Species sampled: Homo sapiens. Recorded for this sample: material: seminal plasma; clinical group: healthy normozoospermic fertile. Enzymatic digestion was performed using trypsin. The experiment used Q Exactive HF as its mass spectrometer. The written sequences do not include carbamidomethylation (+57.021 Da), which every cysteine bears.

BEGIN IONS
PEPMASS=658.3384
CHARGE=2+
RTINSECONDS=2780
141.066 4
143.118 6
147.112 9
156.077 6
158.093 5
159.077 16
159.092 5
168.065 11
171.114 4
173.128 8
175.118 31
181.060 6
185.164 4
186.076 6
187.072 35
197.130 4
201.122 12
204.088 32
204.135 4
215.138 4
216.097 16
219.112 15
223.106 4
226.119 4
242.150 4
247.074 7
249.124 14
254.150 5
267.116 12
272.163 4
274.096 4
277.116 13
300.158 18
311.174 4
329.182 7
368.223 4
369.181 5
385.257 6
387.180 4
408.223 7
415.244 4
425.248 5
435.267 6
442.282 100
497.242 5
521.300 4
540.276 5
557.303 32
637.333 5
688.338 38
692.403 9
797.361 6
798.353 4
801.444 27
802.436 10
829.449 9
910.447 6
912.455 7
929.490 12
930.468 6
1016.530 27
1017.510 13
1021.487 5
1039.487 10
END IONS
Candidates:
1. DALSQLMN(deam)GPIR, high
Elemental formula: C55H94N16O19S; Calculated mass: 1314.6602 Da; Matched intensity: 61%; Cleavages seen: 9 of 11; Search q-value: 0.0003; Order taken from the database: D1-A2, P10-I11
Peaks accounted for:
mz,ion
158.093,y1-17
159.077,a2
173.128,internal-LS-28
175.118,y1
187.072,b2
201.122,internal-LS
216.097,internal-SQ
242.150,internal-QL
247.074,internal-MN(deam)
272.163,a3
300.158,b3
311.174,internal-LSQ-18
329.182,internal-LSQ
368.223,y3-17
369.181,b4-18
385.257,y3
387.180,b4
425.248,y4-17
442.282,y4
497.242,b5-18
540.276,y5-17
557.303,y5
688.338,y6
801.444,y7
912.455,y8-17
929.490,y8
1016.530,y9